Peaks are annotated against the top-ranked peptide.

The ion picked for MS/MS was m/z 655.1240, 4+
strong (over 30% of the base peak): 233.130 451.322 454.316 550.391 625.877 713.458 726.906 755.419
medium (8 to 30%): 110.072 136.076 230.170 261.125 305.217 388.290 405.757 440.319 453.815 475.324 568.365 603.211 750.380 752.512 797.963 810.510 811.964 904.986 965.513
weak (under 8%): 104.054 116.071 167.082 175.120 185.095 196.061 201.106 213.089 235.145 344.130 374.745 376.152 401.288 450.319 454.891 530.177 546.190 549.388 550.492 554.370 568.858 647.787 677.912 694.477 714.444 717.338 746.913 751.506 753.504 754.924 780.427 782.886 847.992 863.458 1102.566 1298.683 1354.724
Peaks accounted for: 451.322 -> y1, 550.391 -> y2, 713.458 -> y3, 810.510 -> y4, 405.757 -> y4++, 475.324 -> b2, 454.316 -> b3++, 568.365 -> b5++, 625.877 -> b6++, 754.924 -> b9++, 185.095 -> internal DP-CO, 213.089 -> internal DP, 233.130 -> internal PY-CO, 261.125 -> internal PY, 344.130 -> internal PMD, 376.152 -> internal DPY, 104.054 -> imm(M), 136.076 -> imm(Y), 305.217 -> tag ion
Rank 1: (+304.21)-GLK(+304.21)PMDSNGLADPYVK(+304.21)
Est. probability: 0.90
Other possibilities: none close
Mods: a TMTpro tag on the N-terminus, a TMTpro tag on K3 and a TMTpro tag on K16; Theoretical neutral mass: 2616.4767 Da; Precursor mass error: -3.7 ppm; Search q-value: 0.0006; Organism: Mus musculus; Order not shown by the fragments: G1-L2, P4-M5, S7-G9, L10-D12
Probably co-isolated: (+304.21)-IC(+57.02)GDIHGQYTDLLR, 3+, precursor 655.68. Ions: 175.120 -> y1, 401.288 -> y3, 750.380 -> b4, 780.427 -> y6, 965.513 -> y8, 1102.566 -> y9

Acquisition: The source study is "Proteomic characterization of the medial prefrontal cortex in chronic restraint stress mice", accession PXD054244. Sample organism: Mus musculus. Recorded for this sample: material: medial prefrontal cortex. Digestion of the proteins employed trypsin. The mass spectrometer was Orbitrap Fusion Lumos.